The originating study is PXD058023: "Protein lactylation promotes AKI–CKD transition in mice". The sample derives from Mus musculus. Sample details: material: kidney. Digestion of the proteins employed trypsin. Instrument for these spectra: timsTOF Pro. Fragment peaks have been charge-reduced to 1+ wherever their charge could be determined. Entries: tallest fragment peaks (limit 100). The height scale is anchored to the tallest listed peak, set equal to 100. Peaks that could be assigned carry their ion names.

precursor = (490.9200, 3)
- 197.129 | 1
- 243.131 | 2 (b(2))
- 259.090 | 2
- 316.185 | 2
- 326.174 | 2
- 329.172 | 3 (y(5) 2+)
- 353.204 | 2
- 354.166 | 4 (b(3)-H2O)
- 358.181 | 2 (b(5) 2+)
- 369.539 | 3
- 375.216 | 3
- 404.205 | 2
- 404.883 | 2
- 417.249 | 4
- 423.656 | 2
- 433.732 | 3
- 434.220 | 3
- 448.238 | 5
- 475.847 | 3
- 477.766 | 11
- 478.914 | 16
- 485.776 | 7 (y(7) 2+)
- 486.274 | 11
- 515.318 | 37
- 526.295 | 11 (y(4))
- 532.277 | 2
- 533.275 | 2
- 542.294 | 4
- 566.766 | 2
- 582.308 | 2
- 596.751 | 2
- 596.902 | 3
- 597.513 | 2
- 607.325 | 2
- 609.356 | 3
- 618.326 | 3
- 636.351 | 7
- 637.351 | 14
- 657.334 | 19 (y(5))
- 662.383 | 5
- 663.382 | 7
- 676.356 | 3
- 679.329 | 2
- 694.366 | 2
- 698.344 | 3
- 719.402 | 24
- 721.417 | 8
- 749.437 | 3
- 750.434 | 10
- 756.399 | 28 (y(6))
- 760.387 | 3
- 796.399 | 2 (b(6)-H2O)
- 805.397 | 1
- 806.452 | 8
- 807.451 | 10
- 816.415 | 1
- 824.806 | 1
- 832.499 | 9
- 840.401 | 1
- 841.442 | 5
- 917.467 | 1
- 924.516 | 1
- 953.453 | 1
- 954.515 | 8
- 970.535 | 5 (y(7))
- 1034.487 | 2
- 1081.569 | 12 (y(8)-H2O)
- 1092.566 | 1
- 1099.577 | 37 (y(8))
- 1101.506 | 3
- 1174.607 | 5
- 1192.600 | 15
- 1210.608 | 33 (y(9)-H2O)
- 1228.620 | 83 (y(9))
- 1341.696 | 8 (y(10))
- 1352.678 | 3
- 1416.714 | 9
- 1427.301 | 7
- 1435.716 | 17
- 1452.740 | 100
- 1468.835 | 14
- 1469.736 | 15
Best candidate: ELEEK[+86.0368]VMELHK
Certainty: 0.90
Alternatives: nothing close
Modifications: hydroxyisobutyrylation on K5; Molecular formula: C64H107N15O22S; Calculated mass: 1469.7436 Da; Precursor error: -3.7 ppm; Share of listed intensity explained: 35%; Observed mass: 1469.738 Da; Order not shown by the fragments: E8-K11